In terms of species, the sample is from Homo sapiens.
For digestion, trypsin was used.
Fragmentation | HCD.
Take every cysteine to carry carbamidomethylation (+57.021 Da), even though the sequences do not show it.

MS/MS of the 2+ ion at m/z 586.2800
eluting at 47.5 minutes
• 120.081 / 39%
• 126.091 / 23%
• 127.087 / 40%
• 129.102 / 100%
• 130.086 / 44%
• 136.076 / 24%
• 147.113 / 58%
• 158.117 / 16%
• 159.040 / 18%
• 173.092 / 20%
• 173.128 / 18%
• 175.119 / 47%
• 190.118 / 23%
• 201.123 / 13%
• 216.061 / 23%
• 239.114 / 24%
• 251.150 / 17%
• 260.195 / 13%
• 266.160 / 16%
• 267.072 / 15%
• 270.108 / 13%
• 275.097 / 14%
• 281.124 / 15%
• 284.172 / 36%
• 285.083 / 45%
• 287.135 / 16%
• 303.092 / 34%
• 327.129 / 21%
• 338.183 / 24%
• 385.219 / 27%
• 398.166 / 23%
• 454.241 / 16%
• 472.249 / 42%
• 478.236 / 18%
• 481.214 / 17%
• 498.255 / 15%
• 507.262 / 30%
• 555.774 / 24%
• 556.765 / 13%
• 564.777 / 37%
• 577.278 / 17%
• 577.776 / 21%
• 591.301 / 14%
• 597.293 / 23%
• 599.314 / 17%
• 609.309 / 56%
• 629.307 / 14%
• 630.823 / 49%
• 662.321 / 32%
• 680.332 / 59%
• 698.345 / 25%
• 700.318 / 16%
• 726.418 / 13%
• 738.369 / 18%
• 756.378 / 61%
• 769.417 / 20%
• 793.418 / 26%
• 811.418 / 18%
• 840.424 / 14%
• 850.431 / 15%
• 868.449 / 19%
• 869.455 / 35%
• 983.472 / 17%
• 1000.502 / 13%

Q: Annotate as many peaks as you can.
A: 129.10: y1-H2O+; 756.38: y6+; 147.11: y1+; 609.31: y5+; 285.08: b3-H2O+; 130.09: y1-NH3+; 472.25: y4+; 120.08: imm F; 284.17: y2+; 869.46: y7+; 303.09: b3+; 507.26: y9++; 385.22: y3+; 239.11: int TH; 398.17: b4-H2O+; 216.06: b2+; 577.78: precursor-H2O++ 13C; 173.13: int SL-CO; 738.37: y6-H2O+; 159.04: b1+; 577.28: precursor-H2O++; 454.24: y4-H2O+; 266.16: y2-H2O+; 498.26: y9-H2O++; 591.30: y5-H2O+; 275.10: a3+; 201.12: int SL

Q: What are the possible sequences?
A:
#1 (+43.01)-DGSLFHSTHK: good

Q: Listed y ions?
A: y1, y2, y3, y4, y5, y6, y7 and y9.

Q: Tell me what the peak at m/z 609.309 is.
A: Ion y5+ is the peak at m/z 609.309: the last 5 residues (HSTHK), charge 1+.